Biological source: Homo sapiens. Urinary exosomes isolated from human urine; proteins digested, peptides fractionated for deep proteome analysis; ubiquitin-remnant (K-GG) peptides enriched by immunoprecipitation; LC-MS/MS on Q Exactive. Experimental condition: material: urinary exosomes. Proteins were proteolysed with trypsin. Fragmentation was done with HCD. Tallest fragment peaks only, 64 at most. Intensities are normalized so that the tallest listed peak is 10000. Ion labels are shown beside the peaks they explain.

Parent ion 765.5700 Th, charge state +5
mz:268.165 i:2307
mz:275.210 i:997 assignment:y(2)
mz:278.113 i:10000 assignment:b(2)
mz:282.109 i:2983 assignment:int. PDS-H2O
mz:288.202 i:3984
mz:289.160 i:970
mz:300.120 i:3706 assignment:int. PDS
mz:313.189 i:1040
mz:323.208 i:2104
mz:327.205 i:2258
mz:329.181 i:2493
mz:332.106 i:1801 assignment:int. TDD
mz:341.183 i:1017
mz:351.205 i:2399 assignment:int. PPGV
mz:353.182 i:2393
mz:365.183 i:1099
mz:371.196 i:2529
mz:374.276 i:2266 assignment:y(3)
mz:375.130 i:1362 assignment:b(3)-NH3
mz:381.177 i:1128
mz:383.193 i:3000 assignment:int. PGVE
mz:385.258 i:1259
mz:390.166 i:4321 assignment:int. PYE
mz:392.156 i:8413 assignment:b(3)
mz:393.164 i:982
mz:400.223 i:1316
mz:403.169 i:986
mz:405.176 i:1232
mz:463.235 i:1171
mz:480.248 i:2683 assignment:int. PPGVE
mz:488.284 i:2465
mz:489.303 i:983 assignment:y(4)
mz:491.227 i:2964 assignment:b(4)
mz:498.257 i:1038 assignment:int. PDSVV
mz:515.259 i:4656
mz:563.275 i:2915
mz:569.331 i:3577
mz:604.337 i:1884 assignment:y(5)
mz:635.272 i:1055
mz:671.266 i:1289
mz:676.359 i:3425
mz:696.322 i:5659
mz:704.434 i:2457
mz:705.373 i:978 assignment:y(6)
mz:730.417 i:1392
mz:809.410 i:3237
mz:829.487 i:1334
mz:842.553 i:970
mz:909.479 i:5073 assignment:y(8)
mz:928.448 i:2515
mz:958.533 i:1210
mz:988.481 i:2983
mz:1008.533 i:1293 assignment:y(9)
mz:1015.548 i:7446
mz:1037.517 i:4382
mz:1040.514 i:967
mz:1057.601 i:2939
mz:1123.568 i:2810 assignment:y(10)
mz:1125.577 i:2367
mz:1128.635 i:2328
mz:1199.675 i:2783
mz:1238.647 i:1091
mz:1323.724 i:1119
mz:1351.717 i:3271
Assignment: NYNVPYEPDSVVMAEAPPGVETDLIDVGFTDDVKK [probable, 90%]
Modified residues: none; Formula: C170H259N39O59S; Monoisotopic mass: 3822.8186 Da; Mass error: -1.3 ppm; Backbone bonds with an ion: 11 of 34; Protein: IST1 homolog (IST1, P53990); Position in protein: 172-206; Protein's organism: Homo sapiens; Neutral mass: 3822.814 Da; Order not fixed by the main ion series: N1-Y2, P5-I25, G28-F29